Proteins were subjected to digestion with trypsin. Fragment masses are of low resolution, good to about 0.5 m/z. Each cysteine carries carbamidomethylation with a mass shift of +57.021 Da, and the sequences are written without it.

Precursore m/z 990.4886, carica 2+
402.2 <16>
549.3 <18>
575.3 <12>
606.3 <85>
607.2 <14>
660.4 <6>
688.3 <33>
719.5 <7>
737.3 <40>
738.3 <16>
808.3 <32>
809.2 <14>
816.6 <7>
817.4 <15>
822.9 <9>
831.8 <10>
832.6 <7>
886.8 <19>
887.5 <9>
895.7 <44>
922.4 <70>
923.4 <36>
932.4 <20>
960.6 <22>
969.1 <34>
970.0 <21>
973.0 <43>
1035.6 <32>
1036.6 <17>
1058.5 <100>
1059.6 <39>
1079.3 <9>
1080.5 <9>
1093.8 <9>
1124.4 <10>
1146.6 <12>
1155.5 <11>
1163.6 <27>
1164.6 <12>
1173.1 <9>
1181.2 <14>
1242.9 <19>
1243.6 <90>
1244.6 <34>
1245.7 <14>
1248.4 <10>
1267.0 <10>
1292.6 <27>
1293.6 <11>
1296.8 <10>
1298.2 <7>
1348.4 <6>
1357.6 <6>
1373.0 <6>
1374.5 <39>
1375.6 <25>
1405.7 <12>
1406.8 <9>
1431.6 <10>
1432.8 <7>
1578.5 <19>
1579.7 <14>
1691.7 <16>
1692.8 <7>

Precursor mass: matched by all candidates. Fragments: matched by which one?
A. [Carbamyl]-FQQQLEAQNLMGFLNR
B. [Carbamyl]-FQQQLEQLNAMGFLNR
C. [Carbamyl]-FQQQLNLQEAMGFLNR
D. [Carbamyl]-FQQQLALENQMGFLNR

[Carbamyl]-FQQQLEQLNAMGFLNR, listed as B. Per candidate, the matched b and y ions number 17 for A, 21 for B, 16 for C and 15 for D.

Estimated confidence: highly likely, 90%
Ions assigned:
ion	m/z
y3+	402.2
y4+	549.3
b4+	575.3
y5+	606.3
y5+ 13C	607.2
a5+	660.4
b5+	688.3
y6-H2O+	719.5
y6+	737.3
y6+ 13C	738.3
y7+	808.3
y7+ 13C	809.2
b6+	817.4
y15++	895.7
y8+	922.4
y8+ 13C	923.4
y9+	1035.6
y9+ 13C	1036.6
b8+	1058.5
b8+ 13C	1059.6
y10-NH3+	1146.6
b9-NH3+	1155.5
y10+	1163.6
y10+ 13C	1164.6
b10+	1243.6
b10+ 13C	1244.6
y11+	1292.6
y11+ 13C	1293.6
b11-NH3+	1357.6
b11+	1374.5
b11+ 13C	1375.6
y12+	1405.7
y12+ 13C	1406.8
b12+	1431.6
b12+ 13C	1432.8
b13+	1578.5
b13+ 13C	1579.7
b14+	1691.7
b14+ 13C	1692.8